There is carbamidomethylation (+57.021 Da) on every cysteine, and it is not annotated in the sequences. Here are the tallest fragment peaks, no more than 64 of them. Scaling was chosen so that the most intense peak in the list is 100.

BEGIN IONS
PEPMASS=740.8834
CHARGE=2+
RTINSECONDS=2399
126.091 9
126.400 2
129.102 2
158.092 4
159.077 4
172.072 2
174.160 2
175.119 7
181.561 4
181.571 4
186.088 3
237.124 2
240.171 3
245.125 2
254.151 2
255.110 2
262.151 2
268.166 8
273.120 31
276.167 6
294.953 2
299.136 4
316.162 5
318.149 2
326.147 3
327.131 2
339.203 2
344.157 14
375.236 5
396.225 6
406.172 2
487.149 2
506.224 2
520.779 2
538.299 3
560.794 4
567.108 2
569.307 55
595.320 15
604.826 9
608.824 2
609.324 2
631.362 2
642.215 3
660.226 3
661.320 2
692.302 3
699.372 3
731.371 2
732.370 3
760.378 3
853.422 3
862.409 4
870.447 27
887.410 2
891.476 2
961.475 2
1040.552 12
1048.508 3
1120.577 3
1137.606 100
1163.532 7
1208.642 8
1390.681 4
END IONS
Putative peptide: TGNAPK(ac)QFGYVTR
Confidence: 99%
Elemental formula: C66H101N19O20
Precursor mass error: +3.5 ppm
Share of listed intensity explained: 81%
Bonds covered: 10 of 12
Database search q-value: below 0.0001
Source protein: Lysine-specific permease (LYP1, P32487)
Peak labels: y1+ +R at 175.119 | y2+ +T at 276.167 | y3+ +V at 375.236 | y4+ +Y at 538.299 | y5+ +G at 595.320 | y7+ +QF at 870.447 | y8+ +K(ac) at 1040.552 | y8++ at 520.779 | y9+ +P at 1137.606 | y9++ at 569.307 | y10+ +A at 1208.642 | y10++ at 604.826 | b2+ +TG at 159.077 | b3+ +N at 273.120 | b4+ +A at 344.157 | y1-NH3+ at 158.092 | y7-NH3+ at 853.422 | y9-NH3+ at 1120.577 | y9-NH3++ at 560.794 | b3-H2O+ at 255.110 | b4-H2O+ at 326.147 | b4-NH3+ at 327.131 | a3+ at 245.125 | a4+ at 316.162 | precursor-NH3++ at 732.370 | int. GN at 172.072 | int. NA at 186.088 | int. PK(ac)-CO at 240.171 | int. PK(ac) at 268.166 | int. APK(ac) at 339.203 | int. PK(ac)Q at 396.225 | Imm-K(ac)-NH3 at 126.091

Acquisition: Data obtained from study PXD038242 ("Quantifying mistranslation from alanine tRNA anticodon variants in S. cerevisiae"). organism=Saccharomyces cerevisiae. Bead-beating lysis, reduction/alkylation, LysC digestion (or Sulfo-NHS acetylation plus trypsin for Lys variants), C18 stage-tip desalting; C18 nanoLC 95-min gradient, Orbitrap Eclipse data-dependent HCD MS/MS. The sample: material: cells; medium: medium lacking leucine and uracil. Proteins were proteolysed with trypsin. The spectra come from Orbitrap Eclipse, and fragmentation was by HCD.